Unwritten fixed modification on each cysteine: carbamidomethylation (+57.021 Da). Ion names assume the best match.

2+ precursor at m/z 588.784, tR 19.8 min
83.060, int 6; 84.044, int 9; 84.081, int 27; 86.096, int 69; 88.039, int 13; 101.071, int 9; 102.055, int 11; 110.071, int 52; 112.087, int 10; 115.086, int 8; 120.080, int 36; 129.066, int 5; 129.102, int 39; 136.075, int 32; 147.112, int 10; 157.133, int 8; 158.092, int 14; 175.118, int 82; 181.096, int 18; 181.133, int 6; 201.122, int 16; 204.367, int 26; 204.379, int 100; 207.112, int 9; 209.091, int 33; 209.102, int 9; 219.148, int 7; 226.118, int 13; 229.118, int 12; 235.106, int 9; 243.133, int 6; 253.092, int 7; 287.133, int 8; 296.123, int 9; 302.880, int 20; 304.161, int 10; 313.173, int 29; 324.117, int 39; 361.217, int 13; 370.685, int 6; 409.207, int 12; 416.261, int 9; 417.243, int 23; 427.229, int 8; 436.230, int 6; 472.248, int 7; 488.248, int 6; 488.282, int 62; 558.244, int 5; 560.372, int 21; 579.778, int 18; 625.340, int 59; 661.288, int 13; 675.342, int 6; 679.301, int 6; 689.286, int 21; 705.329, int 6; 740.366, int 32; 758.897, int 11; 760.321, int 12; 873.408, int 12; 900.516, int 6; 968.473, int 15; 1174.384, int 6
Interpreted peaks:
84.044  a1+
86.096  immonium L/I
88.039  immonium D
101.071  immonium Q
102.055  immonium E
110.071  immonium H
112.087  immonium R-NH3
158.092  y1-NH3+
175.118  y1+
181.096  a2+
201.122  int(DL-CO)
209.091  b2+
209.102  int(HA)
229.118  int(DL)
243.133  int(LE)
253.092  int(DH)
287.133  y2-NH3+
296.123  a3+
304.161  y2+
313.173  y5++
324.117  b3+
370.685  y6++
417.243  y3+
427.229  y7++
488.282  y4+
579.778  p-H2O++
625.340  y5+
661.288  a6+
689.286  b6+
740.366  y6+
760.321  b7+
873.408  b8+
968.473  y8+
Candidates, best first:
  (pyro)-QPDLDHALER, probability 99%
Explained intensity: 61%; Backbone bonds with an ion: 8 of 9; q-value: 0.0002; From protein: Ribosome-releasing factor 2, mitochondrial (Gfm2, Q8R2Q4); Position in protein: 501-510; Neutral mass: 1175.553 Da; Stretches of unproven order: Q1-P2

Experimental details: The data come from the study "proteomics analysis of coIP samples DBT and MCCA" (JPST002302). Species of origin: Mus musculus. Recorded for this sample: genotype: wild type; treatment: anti-DBT antibody pull-down. Digestion of the proteins employed trypsin. Which instrument and fragmentation? Q Exactive and HCD.